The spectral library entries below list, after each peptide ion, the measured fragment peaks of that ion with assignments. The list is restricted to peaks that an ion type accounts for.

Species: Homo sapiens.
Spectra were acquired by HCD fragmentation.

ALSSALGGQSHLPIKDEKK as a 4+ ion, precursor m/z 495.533
129.103	14	y1-H2O
147.077	10	internal SS-CO
147.114	9	y1
157.062	12	internal SS-H2O
157.135	93	a2
175.073	12	internal SS
185.130	37	b2
201.125	7	internal LS
228.100	36	internal SSA-H2O
246.110	20	internal SSA
275.210	12	y2
386.242	6	y3-H2O
404.253	8	y3
517.300	13	y14³⁺
519.278	7	y4
597.850	10	y10²⁺
647.372	7	y5
690.396	13	y12²⁺
709.893	13	y13-H2O²⁺
711.403	12	internal PIKDEK
718.902	100	y13²⁺
775.447	40	y14²⁺
810.967	27	y15²⁺
857.514	29	y7
970.598	6	y8
ID confidence: 99%

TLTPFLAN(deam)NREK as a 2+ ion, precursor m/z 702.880
120.081	38	immonium F
129.103	31	y1-H2O
130.087	11	y1-NH3
147.113	15	y1
187.145	54	a2
215.140	62	b2
217.135	27	internal PF-CO
245.129	31	internal PF
316.188	21	b3
346.179	12	internal TPF
358.214	13	internal PFL
496.763	12	y8²⁺
545.290	100	y9²⁺
546.301	87	y4
586.812	12	y10-H2O²⁺
595.815	47	y10²⁺
661.329	48	y5
693.879	12	precursor-H2O²⁺
732.367	60	y6
845.451	38	y7
992.517	20	y8
1089.572	79	y9
1190.618	13	y10
ID confidence: 98%

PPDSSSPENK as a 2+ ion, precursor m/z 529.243
129.102	100	y1-H2O
130.086	21	y1-NH3
147.113	28	y1
185.092	7	internal SP
195.113	5	b2
213.087	16	internal PD
244.129	14	y2-NH3
261.156	39	y2
300.120	6	internal PDS
310.139	6	b3
397.173	4	b4
471.711	6	y9-H2O²⁺
480.717	34	y9²⁺
487.248	23	y4
553.224	12	b6-H2O
571.233	18	b6
661.314	7	y6
748.339	26	y7
797.329	25	b8
863.367	20	y8
960.427	27	y9
ID confidence: 99%

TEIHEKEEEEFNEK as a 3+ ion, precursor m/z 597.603
110.071	31	immonium H
120.080	19	immonium F
129.102	35	y1-H2O
130.085	19	y1-NH3
147.112	27	y1
203.102	80	a2
231.096	100	b2
249.097	13	internal HE-H2O
251.149	28	internal IH
258.143	24	y2-H2O
267.107	31	internal HE
276.154	16	y2
380.189	19	internal EIH
390.197	20	y3
483.215	20	y11³⁺
520.910	24	y12³⁺
537.265	33	y4
592.268	13	b5-H2O
666.305	29	y5
715.809	12	y11-NH3²⁺
724.317	59	y11²⁺
724.817	61	y11²⁺ M+1
780.857	29	y12²⁺
781.358	34	y12²⁺ M+1
795.343	21	y6
849.404	10	b7-H2O
924.398	17	y7
1053.434	19	y8
1181.517	18	y9
1310.569	12	y10
ID confidence: 99%

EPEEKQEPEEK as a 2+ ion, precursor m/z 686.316
129.102	11	y1-H2O
130.086	4	y1-NH3
147.113	8	y1
199.107	3	a2
209.091	5	b2-H2O
227.102	6	b2
241.081	4	internal EE-H2O
258.145	11	y2-H2O
259.091	5	internal EE
276.155	14	y2
338.135	9	b3-H2O
356.144	5	b3
467.174	2	b4-H2O
502.250	33	y4
508.750	6	y8²⁺
564.266	3	y9-H2O²⁺
564.765	3	y9-NH3²⁺
595.269	4	b5-H2O
613.286	8	b5
621.798	14	y10²⁺
631.295	7	y5
677.311	100	precursor-H2O²⁺
723.325	7	b6-H2O
724.316	3	b6-NH3
741.336	6	b6
742.329	5	y6-NH3
759.349	10	y6
852.373	14	b7-H2O
870.384	4	b7
887.449	7	y7
1016.493	6	y8
1078.476	6	b9-H2O
1145.523	4	y9
1207.510	5	b10-H2O
ID confidence: 99%